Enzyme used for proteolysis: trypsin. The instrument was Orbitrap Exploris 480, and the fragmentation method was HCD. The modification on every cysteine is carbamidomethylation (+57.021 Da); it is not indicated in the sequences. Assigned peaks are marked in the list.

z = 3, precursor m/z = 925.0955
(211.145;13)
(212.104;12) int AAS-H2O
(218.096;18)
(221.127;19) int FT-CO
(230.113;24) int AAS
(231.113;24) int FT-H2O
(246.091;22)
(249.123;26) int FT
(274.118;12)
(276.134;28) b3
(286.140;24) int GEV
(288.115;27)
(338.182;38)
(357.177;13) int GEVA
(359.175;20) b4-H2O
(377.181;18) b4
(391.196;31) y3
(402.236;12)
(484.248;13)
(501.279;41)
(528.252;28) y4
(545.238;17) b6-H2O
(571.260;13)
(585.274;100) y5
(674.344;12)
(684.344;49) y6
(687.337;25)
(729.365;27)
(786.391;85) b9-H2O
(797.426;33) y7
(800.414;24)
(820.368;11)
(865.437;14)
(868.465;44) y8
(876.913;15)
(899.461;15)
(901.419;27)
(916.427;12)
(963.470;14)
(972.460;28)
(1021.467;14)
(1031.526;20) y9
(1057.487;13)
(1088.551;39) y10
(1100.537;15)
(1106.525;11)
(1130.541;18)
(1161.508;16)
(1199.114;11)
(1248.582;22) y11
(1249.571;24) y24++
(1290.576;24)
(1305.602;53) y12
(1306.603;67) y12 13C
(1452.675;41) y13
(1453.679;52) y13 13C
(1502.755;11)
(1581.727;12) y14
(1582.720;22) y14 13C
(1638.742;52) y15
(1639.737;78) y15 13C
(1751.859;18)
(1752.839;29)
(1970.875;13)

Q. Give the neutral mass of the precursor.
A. Evaluating 3 × (m/z − 1.00728) gives 2772.265 Da.

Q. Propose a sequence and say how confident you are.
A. GAFTGEVAASMLGEFGCGYALVGHSER (99%)